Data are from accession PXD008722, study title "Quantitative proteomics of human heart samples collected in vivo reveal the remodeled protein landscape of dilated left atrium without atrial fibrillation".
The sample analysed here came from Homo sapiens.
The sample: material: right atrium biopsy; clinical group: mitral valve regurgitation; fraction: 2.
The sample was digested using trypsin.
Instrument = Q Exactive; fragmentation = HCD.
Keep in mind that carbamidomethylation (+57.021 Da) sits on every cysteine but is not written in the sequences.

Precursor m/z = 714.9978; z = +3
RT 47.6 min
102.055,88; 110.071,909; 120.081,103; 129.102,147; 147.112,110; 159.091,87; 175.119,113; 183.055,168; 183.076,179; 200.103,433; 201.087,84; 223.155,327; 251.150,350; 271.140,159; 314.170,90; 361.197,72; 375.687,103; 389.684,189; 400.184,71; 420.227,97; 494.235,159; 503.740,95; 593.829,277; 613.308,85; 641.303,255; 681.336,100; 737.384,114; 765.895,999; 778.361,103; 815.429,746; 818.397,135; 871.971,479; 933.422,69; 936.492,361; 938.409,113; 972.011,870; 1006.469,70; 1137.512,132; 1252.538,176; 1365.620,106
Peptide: HLQDFHLN[+0.9840]GFDHNFCLK
Est. probability: 99%
Mods: deamidation on N8
Molecular formula: C97H135N27O27S
Calculated mass: 2141.9741 Da
Precursor mass error: -1.2 ppm
Share of listed intensity explained: 42%
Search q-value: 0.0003
Protein: Galactose mutarotase (GALM, Q96C23)
Protein's organism: Homo sapiens
Residues whose order the peaks leave open: H1-L2, Q3-D4, G9-F10, N13-F14, C15-L16
Ions assigned:
110.071 imm. H
120.081 imm. F
129.102 y1-H2O
147.112 y1
223.155 a2
251.150 b2
361.197 b3-H2O
389.684 b6^2
420.227 y3
494.235 b4
503.740 b8^2
613.308 a5
641.303 b5
681.336 y5
778.361 b6
818.397 y6
933.422 y7
938.409 y15-NH3^2
1006.469 b8
1137.512 y9
1252.538 y10
1365.620 y11